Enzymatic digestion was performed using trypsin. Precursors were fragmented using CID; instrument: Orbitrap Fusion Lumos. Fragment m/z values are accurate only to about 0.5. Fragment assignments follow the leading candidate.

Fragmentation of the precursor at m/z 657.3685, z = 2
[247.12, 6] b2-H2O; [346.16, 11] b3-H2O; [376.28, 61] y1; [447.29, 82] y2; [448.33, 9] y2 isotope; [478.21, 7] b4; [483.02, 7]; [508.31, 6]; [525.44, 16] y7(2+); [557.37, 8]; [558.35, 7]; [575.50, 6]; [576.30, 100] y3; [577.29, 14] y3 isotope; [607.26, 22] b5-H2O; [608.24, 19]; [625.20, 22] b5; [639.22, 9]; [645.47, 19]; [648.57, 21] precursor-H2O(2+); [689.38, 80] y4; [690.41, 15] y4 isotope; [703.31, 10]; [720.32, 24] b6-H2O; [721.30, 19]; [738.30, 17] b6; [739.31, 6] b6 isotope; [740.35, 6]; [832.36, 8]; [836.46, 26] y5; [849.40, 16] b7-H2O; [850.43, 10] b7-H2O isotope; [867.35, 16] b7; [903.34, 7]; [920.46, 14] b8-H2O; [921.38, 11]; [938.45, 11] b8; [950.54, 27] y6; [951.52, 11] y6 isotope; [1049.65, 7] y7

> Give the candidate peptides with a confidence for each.
YTVNFLEAK[TMT6plex] (99%)

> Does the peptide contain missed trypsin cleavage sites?
No missed cleavages.

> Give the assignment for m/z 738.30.
m/z 738.30 is due to b6, that is, the first 6 residues (YTVNFL), charge 1+.